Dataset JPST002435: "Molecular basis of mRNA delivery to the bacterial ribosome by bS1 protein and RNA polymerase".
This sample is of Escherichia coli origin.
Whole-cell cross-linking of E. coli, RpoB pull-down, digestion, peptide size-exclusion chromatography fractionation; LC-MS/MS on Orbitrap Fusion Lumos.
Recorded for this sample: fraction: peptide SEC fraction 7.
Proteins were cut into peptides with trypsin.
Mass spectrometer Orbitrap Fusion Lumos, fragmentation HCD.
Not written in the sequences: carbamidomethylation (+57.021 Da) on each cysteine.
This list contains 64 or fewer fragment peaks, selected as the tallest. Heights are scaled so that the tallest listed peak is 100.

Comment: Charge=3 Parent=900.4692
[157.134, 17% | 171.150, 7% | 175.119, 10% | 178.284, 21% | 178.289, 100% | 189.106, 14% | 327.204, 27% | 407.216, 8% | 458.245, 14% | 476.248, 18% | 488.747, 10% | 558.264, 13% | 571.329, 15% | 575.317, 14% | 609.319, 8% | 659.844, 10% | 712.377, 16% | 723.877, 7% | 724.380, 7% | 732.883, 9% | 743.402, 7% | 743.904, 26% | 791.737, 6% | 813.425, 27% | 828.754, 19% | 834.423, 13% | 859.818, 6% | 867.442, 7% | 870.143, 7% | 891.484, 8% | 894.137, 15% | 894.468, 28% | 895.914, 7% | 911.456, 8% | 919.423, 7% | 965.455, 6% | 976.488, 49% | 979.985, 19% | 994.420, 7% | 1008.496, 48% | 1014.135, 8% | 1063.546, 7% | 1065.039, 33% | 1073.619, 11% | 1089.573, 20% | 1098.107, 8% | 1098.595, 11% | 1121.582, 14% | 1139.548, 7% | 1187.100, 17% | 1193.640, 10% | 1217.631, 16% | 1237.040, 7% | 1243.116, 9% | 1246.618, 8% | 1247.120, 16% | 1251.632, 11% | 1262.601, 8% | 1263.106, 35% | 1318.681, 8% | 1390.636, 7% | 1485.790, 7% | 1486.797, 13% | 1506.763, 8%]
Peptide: VVQMLLGHSDLSTTQIYTHVATER, 0.99
Molecular formula: C117H191N33O38S
Monoisotopic mass: 2698.3748 Da
Mass error: +4.0 ppm
Neutral mass: 2698.386 Da
Stretches of unproven order: S9-L11, S12-T13, A21-E23
Marked peaks: y1 at 175.119, y4 at 476.248, y5 at 575.317, y6 at 712.377, y7 at 813.425, y7²⁺ at 407.216, y8 at 976.488, y8²⁺ at 488.747, y9 at 1089.573, y10 at 1217.631, y10²⁺ at 609.319, y11 at 1318.681, y11²⁺ at 659.844, y13 at 1506.763, y16²⁺ at 911.456, y17²⁺ at 979.985, y18²⁺ at 1008.496, y19²⁺ at 1065.039, y20²⁺ at 1121.582, y21²⁺ at 1187.100, y21³⁺ at 791.737, y22³⁺ at 834.423, y23³⁺ at 867.442, b3 at 327.204, b4 at 458.245, b5 at 571.329, b11 at 1193.640, b14-H2O²⁺ at 732.883, a2 at 171.150, parent-H2O³⁺ at 894.468